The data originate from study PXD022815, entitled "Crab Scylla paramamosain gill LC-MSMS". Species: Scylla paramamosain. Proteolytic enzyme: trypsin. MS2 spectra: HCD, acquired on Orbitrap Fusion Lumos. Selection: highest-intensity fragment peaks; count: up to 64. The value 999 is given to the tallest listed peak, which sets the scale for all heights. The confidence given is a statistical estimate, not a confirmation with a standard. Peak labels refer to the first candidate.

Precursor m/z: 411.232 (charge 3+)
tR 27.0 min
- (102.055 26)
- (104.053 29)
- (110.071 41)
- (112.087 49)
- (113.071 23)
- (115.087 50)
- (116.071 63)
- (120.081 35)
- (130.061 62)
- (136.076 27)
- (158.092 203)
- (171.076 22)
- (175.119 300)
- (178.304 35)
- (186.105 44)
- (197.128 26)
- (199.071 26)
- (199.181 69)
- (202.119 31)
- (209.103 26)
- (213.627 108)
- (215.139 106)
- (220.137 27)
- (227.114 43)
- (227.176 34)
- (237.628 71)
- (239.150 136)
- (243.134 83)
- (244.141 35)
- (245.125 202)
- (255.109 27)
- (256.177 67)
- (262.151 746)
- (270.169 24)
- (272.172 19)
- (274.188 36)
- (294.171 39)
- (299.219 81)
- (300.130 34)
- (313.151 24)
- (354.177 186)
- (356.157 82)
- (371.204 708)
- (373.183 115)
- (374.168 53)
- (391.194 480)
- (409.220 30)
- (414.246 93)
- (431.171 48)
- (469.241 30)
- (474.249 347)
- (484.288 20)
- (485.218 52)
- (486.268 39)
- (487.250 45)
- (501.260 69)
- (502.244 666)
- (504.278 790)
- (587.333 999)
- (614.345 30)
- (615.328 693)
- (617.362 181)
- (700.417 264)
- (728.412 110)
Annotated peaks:
- 175.119: y1 +R
- 262.151: y2 +S
- 391.194: y3 +E
- 504.278: y4 +L
- 617.362: y5 +I
- 256.177: b2 +VR
- 371.204: b3 +D
- 186.105: b3^2
- 502.244: b4 +M
- 615.328: b5 +L
- 728.412: b6 +I
- 158.092: y1-NH3
- 244.141: y2-H2O
- 245.125: y2-NH3
- 373.183: y3-H2O
- 374.168: y3-NH3
- 486.268: y4-H2O
- 487.250: y4-NH3
- 239.150: b2-NH3
- 120.081: b2-NH3^2
- 354.177: b3-NH3
- 485.218: b4-NH3
- 474.249: a4
- 587.333: a5
- 700.417: a6
- 199.181: internal-LI-CO
- 215.139: internal-LE-CO
- 227.176: internal-LI
- 243.134: internal-LE
- 102.055: immonium E
- 104.053: immonium M
- 112.087: immonium R-NH3
Top candidate: VRDMLILESR 99%
Mods: none
Chemical formula: C52H94N16O16S
Calculated mass: 1230.6754 Da
Intensity explained: 85%
Bond coverage: 8 of 9
Precursor neutral mass: 1230.674 Da
Order taken from the database: V1-R2